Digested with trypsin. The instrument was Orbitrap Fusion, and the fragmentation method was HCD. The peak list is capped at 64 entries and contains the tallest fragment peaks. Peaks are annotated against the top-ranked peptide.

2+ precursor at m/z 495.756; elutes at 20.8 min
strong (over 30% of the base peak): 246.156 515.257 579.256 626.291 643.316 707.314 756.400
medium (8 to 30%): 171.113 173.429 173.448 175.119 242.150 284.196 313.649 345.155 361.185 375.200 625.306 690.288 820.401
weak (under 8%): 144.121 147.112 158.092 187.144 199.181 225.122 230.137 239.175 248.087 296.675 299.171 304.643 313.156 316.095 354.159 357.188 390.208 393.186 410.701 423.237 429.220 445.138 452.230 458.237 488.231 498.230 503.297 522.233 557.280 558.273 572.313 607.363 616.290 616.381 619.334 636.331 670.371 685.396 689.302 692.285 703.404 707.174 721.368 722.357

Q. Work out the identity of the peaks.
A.
643.316 → y_6-CH4SO
515.257 → y_5-CH4SO
579.256 → y_5
707.314 → y_6
756.400 → y_7-CH4SO
246.156 → y_2
171.113 → b_2
690.288 → y_6-NH3
820.401 → y_7
175.119 → y_1
345.155 → y_6-H2O(2+)
284.196 → b_3
375.200 → y_3
522.233 → y_4
689.302 → y_6-H2O
458.237 → y_8-H2O(2+)
299.171 → int(IQG)
410.701 → y_7(2+)
354.159 → y_6(2+)
357.188 → y_3-H2O
158.092 → y_1-NH3

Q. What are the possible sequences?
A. GLIQGM(ox)EAR (confident)

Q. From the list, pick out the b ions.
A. b2 and b3.

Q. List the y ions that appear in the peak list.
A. y1, y2, y3, y4, y5, y6 and y7.